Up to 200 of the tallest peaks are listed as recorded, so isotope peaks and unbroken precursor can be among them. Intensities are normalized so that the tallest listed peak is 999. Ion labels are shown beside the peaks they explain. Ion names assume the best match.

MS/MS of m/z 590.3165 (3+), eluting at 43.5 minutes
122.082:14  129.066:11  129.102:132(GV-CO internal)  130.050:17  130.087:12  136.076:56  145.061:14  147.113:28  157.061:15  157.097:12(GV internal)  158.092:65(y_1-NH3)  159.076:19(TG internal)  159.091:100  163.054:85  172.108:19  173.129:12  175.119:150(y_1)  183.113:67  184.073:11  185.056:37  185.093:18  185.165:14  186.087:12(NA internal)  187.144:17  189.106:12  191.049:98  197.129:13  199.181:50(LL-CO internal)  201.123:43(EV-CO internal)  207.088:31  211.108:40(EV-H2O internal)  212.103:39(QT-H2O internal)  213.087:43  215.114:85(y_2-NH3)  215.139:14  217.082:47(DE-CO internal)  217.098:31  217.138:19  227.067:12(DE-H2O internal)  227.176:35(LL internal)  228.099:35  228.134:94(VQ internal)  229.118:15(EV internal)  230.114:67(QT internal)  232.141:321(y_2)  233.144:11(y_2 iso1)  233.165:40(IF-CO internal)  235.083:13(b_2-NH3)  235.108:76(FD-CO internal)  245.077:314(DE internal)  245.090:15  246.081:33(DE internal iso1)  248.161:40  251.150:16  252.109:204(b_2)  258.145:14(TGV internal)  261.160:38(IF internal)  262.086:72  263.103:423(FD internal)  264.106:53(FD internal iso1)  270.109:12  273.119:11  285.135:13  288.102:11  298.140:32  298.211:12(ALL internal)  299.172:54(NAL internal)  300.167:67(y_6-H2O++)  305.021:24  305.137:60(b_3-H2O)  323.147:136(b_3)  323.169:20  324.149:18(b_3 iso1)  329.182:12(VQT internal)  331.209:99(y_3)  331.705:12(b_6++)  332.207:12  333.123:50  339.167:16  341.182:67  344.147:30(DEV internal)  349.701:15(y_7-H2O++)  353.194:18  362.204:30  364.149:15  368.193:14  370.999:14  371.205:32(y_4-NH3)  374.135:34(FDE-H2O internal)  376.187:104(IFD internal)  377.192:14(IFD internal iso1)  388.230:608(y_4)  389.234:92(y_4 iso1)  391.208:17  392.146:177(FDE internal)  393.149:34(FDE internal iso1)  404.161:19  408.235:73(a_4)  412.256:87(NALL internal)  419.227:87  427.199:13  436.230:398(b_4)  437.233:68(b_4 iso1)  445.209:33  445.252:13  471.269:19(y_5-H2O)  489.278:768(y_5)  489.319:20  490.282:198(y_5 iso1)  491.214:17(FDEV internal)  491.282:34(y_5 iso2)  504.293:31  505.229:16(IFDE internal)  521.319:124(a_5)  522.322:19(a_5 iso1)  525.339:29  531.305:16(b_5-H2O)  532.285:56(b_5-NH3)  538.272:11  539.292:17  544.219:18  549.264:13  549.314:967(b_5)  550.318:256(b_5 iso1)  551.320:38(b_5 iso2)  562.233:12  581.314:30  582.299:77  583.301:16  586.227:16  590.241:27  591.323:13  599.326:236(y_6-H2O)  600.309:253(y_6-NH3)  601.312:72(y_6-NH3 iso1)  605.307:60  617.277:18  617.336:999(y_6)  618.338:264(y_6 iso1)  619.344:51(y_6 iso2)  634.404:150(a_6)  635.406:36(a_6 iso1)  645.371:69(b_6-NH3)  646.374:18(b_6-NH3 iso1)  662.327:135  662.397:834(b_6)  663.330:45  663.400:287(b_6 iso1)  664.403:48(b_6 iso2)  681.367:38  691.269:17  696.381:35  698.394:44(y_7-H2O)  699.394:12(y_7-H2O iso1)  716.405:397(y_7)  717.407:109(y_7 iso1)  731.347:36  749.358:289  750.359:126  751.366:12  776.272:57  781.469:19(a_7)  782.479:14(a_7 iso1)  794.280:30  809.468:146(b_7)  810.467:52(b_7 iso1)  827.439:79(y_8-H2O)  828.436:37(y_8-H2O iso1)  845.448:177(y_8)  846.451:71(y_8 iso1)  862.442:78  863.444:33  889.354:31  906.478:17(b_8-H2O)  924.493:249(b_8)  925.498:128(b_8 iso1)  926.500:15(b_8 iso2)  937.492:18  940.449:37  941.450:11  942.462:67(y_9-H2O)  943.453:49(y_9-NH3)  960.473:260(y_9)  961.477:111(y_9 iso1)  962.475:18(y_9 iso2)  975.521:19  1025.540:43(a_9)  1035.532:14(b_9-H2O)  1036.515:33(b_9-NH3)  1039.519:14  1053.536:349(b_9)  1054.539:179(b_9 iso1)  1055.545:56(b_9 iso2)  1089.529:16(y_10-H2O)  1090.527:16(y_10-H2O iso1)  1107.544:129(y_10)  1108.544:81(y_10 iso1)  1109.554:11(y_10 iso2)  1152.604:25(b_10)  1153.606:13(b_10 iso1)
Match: HNALLIFDEVQTGVGR
Confidence: 99%
Calculated monoisotopic mass: 1767.9268 Da
Backbone bonds with an ion: 14 of 15
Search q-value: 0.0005
Residues the ladder does not order: H1-N2
Looks chimeric with: SCAAAGTECLISGWGNTK [z=3] - y_1 147.113, b_2 191.049, y_2 248.161, b_3 262.086, b_4 333.123, y_3 362.204, b_5 404.161, y_4 419.227, b_7 562.233, y_5 605.307, y_6 662.327, b_8 691.269, y_7 749.358, b_9 794.280, y_8 862.442, y_9 975.521

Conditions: The digesting enzyme was trypsin. The measurements used Q Exactive HF as the mass spectrometer and HCD for fragmentation.